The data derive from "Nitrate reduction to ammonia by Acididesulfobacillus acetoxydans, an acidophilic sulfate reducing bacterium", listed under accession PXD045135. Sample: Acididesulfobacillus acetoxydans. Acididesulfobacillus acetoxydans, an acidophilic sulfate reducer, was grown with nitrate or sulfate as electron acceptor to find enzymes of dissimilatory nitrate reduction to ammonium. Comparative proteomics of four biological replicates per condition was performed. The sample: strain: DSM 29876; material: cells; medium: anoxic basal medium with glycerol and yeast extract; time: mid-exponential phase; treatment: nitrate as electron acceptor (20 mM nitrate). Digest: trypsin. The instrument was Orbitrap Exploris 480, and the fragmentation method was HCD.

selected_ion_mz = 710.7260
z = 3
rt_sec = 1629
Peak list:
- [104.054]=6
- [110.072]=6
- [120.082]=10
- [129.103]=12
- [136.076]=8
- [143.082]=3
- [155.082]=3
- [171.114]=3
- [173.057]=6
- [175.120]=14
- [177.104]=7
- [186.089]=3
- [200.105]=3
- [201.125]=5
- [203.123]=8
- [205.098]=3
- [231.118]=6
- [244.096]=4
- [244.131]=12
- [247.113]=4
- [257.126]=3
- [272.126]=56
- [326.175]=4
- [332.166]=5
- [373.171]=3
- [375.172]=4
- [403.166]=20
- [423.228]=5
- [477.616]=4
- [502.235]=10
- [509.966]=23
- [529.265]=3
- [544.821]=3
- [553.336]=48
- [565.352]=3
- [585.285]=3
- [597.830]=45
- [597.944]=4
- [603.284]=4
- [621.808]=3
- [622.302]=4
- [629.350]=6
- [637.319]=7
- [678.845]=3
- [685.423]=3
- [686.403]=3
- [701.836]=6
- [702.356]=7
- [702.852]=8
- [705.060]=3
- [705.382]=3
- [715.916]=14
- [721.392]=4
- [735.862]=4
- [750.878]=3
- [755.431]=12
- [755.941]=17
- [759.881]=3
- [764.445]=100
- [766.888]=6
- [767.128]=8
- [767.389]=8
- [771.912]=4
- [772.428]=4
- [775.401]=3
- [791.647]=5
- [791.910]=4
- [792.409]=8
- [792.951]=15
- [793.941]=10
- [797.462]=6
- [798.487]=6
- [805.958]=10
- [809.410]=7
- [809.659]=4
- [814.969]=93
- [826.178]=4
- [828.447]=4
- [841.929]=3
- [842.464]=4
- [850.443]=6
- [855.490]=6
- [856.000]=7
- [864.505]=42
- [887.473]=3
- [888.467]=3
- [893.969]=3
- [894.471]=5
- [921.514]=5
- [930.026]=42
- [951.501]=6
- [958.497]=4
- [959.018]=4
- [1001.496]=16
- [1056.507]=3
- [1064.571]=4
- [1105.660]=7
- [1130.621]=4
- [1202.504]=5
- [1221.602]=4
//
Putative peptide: DGVMVTPPLDGHILPGVTRR [99%]
Chemical formula: C93H156N28O27S | Mass error: +6.9 ppm | Matched intensity: 56% | Bond coverage: 9 of 19 | Source protein: D-alanine aminotransferase (DEACI_1381, A0A8S0VWN3) | Organism: Acididesulfobacillus acetoxydans | Order not shown by the fragments: D1-G2, P8-D10, G11-P15, G16-R19
Annotated peaks: 175.12 -> y1 | 1105.66 -> y10 | 553.34 -> y10²⁺ | 715.92 -> y13²⁺ | 764.45 -> y14²⁺ | 814.97 -> y15²⁺ | 864.51 -> y16²⁺ | 930.03 -> y17²⁺ | 173.06 -> b2 | 272.13 -> b3 | 403.17 -> b4 | 502.24 -> b5 | 603.28 -> b6 | 771.91 -> b15²⁺ | 544.82 -> y10-NH3²⁺ | 805.96 -> y15-H2O²⁺ | 855.49 -> y16-H2O²⁺ | 856.00 -> y16-NH3²⁺ | 921.51 -> y17-NH3²⁺ | 244.13 -> a3 | 375.17 -> a4 | 155.08 -> int. PG | 201.13 -> int. VT | 203.12 -> int. VM-CO | 231.12 -> int. VM | 326.18 -> int. PLD | 332.17 -> int. MVT | 423.23 -> int. PPLD | 104.05 -> imm M | 110.07 -> imm H